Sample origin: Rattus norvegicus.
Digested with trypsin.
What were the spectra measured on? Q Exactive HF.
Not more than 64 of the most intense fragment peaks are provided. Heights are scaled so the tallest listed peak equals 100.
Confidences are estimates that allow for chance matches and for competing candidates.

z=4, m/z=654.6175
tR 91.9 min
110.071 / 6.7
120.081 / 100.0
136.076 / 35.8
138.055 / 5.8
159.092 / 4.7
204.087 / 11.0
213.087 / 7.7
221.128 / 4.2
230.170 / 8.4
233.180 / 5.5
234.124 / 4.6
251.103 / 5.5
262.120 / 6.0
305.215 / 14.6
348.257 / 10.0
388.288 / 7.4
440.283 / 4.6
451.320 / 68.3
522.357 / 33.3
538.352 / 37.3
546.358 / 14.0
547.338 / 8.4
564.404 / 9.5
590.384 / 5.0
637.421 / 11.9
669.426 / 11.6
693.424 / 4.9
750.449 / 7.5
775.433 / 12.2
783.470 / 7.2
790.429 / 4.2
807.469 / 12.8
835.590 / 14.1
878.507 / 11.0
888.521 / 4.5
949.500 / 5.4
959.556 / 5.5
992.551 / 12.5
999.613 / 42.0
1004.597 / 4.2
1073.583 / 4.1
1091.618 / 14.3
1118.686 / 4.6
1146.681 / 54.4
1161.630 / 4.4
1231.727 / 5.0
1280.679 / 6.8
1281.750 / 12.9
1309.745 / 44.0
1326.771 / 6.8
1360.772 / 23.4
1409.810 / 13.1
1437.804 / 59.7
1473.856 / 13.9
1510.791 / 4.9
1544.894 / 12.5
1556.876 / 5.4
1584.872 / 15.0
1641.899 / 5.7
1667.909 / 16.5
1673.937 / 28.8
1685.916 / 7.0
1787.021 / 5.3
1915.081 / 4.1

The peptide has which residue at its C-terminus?
Lysine [K].

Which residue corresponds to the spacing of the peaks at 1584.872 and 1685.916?
It works out to 101.044, which fits threonine (T) (residue mass 101.048).

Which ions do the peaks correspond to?
mz,ion
120.081,imm F
136.076,imm Y
234.124,FN-CO internal
262.120,FN internal
305.215,cleaved tag
451.320,y1
522.357,y2
669.426,y3
783.470,y4
999.613,b3
1073.583,y12-H2O^2
1118.686,a4
1146.681,b4
1161.630,y7-NH3
1281.750,a5
1309.745,b5
1409.810,a6
1437.804,b6
1556.876,a7
1584.872,b7
1667.909,b8-H2O
1685.916,b8

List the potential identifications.
#1 (tmtpro)-FK(tmtpro)DFYQFTFNFAK(tmtpro) 99%

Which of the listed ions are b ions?
b3, b4, b5, b6, b7 and b8.

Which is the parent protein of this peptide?
DCN1-like protein (Dcun1d1, A0A8I5ZYZ4), residues 169 to 181; the same sequence is also encoded elsewhere (other genes: 1).